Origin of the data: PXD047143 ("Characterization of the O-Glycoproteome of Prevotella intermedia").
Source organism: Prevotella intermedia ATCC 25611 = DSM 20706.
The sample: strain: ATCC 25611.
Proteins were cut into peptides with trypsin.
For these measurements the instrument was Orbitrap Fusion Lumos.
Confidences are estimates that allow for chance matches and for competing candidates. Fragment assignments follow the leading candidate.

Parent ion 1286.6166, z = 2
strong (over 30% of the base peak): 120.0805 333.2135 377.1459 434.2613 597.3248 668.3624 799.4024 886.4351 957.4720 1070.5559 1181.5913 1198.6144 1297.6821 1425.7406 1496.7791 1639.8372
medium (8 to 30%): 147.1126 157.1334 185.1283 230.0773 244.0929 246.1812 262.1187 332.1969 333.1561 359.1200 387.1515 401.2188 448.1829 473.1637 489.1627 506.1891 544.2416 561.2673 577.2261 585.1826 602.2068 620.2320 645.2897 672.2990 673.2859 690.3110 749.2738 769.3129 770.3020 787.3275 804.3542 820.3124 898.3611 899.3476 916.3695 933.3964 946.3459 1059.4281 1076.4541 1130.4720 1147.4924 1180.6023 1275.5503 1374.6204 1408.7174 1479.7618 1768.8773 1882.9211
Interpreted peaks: imm. F = 120.08, y(1) = 147.11, a(2) = 157.13, b(2) = 185.13, int(ND) = 230.08, int(EN) = 244.09, y(2) = 246.18, int(FN) = 262.12, b(3) = 332.20, int(AFN) = 333.16, y(3) = 333.21, int(NDE) = 359.12, int(FND) = 377.15, int(NEE(+14.02)) = 387.15, y(4) = 434.26, int(AFND) = 448.18, int(NDEN) = 473.16, int(FNDE) = 506.19, b(5)-17 = 544.24, b(5) = 561.27, y(5) = 597.32, y(6) = 668.36, b(6)-18 = 672.30, b(6)-17 = 673.29, b(6) = 690.31, b(7)-17 = 787.33, y(7) = 799.40, b(7) = 804.35, y(8) = 886.44, b(8)-17 = 916.37, b(8) = 933.40, y(9) = 957.47, b(9)-17 = 1059.43, y(10) = 1070.56, b(9) = 1076.45, b(10)-17 = 1130.47, b(10) = 1147.49, y(11)-18 = 1180.60, y(11)-17 = 1181.59, y(11) = 1198.61, b(11) = 1275.55, y(12) = 1297.68, b(12) = 1374.62, y(13)-17 = 1408.72, y(13) = 1425.74, y(14)-17 = 1479.76, y(14) = 1496.78, y(15) = 1639.84, y(16) = 1768.88, y(17) = 1882.92
ID: LAFNDENEE(+14.02)AQVQLASMAYTSVK (fairly high)
Modifications: methylation on E9
Elemental formula: C111H174N28O40S
Precursor mass error: +0.9 ppm
Backbone bonds with an ion: 20 of 22
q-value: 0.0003
Precursor neutral mass: 2571.219 Da
Order taken from the database: L1-A2, N4-D5